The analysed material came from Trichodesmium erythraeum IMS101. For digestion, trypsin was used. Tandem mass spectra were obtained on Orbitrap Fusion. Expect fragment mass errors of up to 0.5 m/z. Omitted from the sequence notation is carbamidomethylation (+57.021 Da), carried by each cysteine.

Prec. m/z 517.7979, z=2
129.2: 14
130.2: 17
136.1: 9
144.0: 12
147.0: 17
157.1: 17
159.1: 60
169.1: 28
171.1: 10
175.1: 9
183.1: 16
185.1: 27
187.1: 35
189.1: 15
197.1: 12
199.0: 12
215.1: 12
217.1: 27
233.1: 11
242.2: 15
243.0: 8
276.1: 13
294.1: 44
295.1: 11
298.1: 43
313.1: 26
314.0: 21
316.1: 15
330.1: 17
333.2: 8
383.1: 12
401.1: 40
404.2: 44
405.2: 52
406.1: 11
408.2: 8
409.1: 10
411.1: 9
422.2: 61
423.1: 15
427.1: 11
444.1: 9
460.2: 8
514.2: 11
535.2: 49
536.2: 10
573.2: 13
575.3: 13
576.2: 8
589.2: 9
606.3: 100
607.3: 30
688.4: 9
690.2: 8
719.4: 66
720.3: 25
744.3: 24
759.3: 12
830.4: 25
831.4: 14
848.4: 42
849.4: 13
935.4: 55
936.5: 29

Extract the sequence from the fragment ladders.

The uncharged mass of the precursor at m/z 517.7979 (2+) is 1033.581 Da.

y-ion ladder, read starting at the C-terminus, from H2O plus a proton (19.018):
y1 147.0: +128.0 = K/Q
y2 294.1: +147.1 = F
y3 422.2: +128.1 = K/Q
y4 535.2: +113.0 = L/I
y5 606.3: +71.1 = A
y6 719.4: +113.1 = L/I
y7 848.4: +129.0 = E
y8 935.4: +87.0 = S
Delta (MH+ - last y): 99.2 = V

In the b series, reading runs from the N-terminus and begins at a proton (1.007):
b(n) 187.1: +186.1 = possibly W, or A + D, or E + G, or S + V (order not shown)
b(n) 316.1: +129.0 = E

The peptide matched here is VSEIAIQFK; its mass is calculated as 1033.581 Da. The mass differences alone cannot distinguish L from I or K from Q.

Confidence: 0.99
What each peak is:
y(1): 147.0
a(2): 159.1
b(2)-H2O: 169.1
b(2): 187.1
y(2)-H2O: 276.1
y(2): 294.1
b(3)-H2O: 298.1
b(3): 316.1
y(3)-H2O: 404.2
y(3)-NH3: 405.2
y(3)-NH3 isotope: 406.1
b(4)-H2O: 411.1
y(3): 422.2
y(3) isotope: 423.1
y(4): 535.2
y(4) isotope: 536.2
y(5): 606.3
y(5) isotope: 607.3
y(6): 719.4
y(6) isotope: 720.3
y(7)-H2O: 830.4
y(7): 848.4
y(7) isotope: 849.4
y(8): 935.4
y(8) isotope: 936.5